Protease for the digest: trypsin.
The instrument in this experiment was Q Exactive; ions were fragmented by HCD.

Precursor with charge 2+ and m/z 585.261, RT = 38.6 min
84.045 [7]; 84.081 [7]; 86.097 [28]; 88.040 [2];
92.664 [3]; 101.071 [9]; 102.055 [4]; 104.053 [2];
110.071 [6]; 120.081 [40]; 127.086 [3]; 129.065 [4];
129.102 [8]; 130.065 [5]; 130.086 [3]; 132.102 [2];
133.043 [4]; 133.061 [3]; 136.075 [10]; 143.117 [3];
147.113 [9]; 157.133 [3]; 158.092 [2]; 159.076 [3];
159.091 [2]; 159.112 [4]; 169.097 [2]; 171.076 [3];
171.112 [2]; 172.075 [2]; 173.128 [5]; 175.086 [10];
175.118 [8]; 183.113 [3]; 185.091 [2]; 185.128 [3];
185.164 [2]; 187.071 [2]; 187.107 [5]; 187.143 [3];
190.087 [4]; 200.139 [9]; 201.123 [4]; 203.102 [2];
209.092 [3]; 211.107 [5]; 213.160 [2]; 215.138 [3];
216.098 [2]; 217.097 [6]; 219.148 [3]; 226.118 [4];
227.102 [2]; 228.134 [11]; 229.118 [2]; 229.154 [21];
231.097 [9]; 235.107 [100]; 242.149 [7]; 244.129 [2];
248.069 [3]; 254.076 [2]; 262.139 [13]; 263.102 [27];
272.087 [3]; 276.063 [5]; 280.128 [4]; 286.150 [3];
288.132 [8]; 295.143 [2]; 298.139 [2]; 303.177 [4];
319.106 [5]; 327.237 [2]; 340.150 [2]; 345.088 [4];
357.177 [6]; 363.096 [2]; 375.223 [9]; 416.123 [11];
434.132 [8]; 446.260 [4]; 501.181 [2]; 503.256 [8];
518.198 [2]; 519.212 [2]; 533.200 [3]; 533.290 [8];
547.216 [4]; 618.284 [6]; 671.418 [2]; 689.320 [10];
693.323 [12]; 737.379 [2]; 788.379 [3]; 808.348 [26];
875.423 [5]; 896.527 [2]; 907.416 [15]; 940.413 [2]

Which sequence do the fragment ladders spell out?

The precursor is at m/z 585.261, its charge is 2+, and its neutral mass is 1168.507 Da.

y series, C-terminal end first, starting from the mass of water plus a proton (19.018):
y1 147.113: +128.095 = K
y2 262.139: +115.026 = D
y3 375.223: +113.084 = L/I
y4 446.260: +71.037 = A
y5 533.290: +87.030 = S
y6 693.323: +160.033 = C(+57.02)
y7 808.348: +115.025 = D
y8 907.416: +99.068 = V
MH+ minus the last y ion: 262.10 = maybe D + F, or M + M; order not shown

Partial sequence: [262.10]VDC(cam)SALDK. Leu and Ile weigh the same, so both are written L.

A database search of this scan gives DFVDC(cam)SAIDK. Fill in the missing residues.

DF weighs 262.095, for the gap of 262.10.
The whole peptide comes to 1168.507 Da, against 1168.507 measured.

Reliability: 0.99
Assignments: 235.107 [a2+]; 120.081 [immonium F]; 86.097 [immonium L/I]; 263.102 [b2+]; 808.348 [y7+]; 907.416 [y8+]; 262.139 [y2+]; 693.323 [y6+]; 147.113 [y1+]; 375.223 [y3+]; 129.102 [y1-H2O+]; 533.290 [y5+]; 434.132 [internal-DC(cam)SA]; 84.081 [immonium K-NH3]; 319.106 [internal-C(cam)SA]; 276.063 [internal-DC(cam)]; 345.088 [internal-DC(cam)S-H2O]; 446.260 [y4+]; 133.043 [immonium C(cam)]; 201.123 [internal-ID-CO]; 130.086 [y1-NH3+]; 185.128 [internal-AI]; 248.069 [internal-C(cam)S]; 157.133 [internal-AI-CO]; 159.076 [internal-SA]; 88.040 [a1+]; 363.096 [internal-DC(cam)S]; 244.129 [y2-H2O+]; 229.118 [internal-ID]